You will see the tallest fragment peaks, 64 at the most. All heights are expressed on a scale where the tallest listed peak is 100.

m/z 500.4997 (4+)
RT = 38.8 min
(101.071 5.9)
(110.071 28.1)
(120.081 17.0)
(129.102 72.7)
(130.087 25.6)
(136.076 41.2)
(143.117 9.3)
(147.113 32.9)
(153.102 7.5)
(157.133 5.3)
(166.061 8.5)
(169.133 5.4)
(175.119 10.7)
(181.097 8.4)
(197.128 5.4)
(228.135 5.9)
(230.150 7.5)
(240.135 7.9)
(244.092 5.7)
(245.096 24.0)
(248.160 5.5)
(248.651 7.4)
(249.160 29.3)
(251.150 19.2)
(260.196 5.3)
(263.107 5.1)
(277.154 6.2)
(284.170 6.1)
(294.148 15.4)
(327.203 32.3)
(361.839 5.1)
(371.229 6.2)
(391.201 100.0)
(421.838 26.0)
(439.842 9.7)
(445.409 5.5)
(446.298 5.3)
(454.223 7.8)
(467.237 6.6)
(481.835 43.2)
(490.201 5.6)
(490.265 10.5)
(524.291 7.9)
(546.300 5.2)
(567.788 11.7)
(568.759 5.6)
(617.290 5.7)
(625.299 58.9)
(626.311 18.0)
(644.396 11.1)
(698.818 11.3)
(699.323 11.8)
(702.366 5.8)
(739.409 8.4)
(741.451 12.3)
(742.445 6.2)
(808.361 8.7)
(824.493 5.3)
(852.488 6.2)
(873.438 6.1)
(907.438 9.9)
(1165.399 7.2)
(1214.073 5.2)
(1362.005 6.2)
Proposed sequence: LYEQHHVVQDM(+15.99)LVPM(+15.99)K 0.99
Mods: oxidation on M11 and oxidation on M15
Elemental formula: C88H139N23O26S2
Error: -0.3 ppm
Cleavages seen: 10 of 15
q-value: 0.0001
Protein: Delta(24)-sterol reductase (DHCR24, Q15392)
Taxon: Homo sapiens
Precursor neutral mass: 1997.970 Da
Order taken from the database: L1-Y2, E3-H6, V8-Q9
Peak identities:
147.11,y1
294.15,y2
391.20,y3
490.27,y4
277.15,b2
808.36,b6
907.44,b7
454.22,b7(2+)
567.79,b9(2+)
625.30,b10(2+)
698.82,b11(2+)
129.10,y1-H2O
130.09,y1-NH3
230.15,y2-CH4SO
327.20,y3-CH4SO
249.16,a2
169.13,int VP-CO
197.13,int VP
228.14,int VQ
244.09,int QD
245.10,int PM(+15.99)
101.07,Q immonium
110.07,H immonium
136.08,Y immonium
699.32,b11(2+)+i

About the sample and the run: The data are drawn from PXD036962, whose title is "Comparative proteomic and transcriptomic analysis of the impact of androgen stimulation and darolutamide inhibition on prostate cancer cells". Organism of origin: Homo sapiens. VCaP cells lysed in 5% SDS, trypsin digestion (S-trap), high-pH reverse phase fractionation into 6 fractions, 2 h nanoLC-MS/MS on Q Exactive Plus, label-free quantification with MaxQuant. The digest was prepared with trypsin. Fragment spectra were generated by HCD and measured on Q Exactive Plus.